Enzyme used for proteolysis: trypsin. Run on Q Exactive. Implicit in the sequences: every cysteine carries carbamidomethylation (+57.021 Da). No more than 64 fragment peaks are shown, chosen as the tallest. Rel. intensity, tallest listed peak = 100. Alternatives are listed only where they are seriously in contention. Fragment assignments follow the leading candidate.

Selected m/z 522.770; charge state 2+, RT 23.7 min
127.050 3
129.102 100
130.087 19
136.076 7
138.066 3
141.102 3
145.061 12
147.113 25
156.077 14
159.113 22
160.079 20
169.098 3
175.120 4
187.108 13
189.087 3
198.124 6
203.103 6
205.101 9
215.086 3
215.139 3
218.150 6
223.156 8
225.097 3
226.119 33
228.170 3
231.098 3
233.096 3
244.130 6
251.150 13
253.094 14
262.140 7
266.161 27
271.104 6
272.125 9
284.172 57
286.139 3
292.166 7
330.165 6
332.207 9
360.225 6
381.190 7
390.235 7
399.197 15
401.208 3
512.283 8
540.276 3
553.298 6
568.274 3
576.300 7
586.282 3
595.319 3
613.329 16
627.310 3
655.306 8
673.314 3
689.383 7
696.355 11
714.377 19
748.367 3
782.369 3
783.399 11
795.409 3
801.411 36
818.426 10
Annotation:
| m/z | ion |
|---|---|
| 127.050 | b(2)-H2O |
| 129.102 | y(1)-H2O |
| 130.087 | y(1)-NH3 |
| 145.061 | b(2) |
| 147.113 | y(1) |
| 159.113 | internal SV-CO |
| 169.098 | internal SV-H2O |
| 187.108 | internal SV |
| 189.087 | internal ST |
| 203.103 | internal TT |
| 215.139 | internal TL |
| 225.097 | internal DH-CO |
| 226.119 | b(3)-H2O |
| 244.130 | b(3) |
| 253.094 | internal DH |
| 266.161 | y(2)-H2O |
| 284.172 | y(2) |
| 330.165 | internal TLD |
| 381.190 | y(3)-H2O |
| 399.197 | y(3) |
| 401.208 | y(7)(2+) |
| 512.283 | y(4) |
| 595.319 | y(5)-H2O |
| 613.329 | y(5) |
| 714.377 | y(6) |
| 783.399 | y(7)-H2O |
| 801.411 | y(7) |
Interpretation: GSVSTTLDHK
How sure: 99%
Modified residues: none
Formula: C43H73N13O17
Monoisotopic mass: 1043.5247 Da
Bond coverage: 8 of 9
Probable co-eluting peptide: VKEITDAAAK (2+), giving y(2) 218.150, b(2) 228.170, y(4) 360.225, y(6) 576.300, y(7) 689.383, y(8) 818.426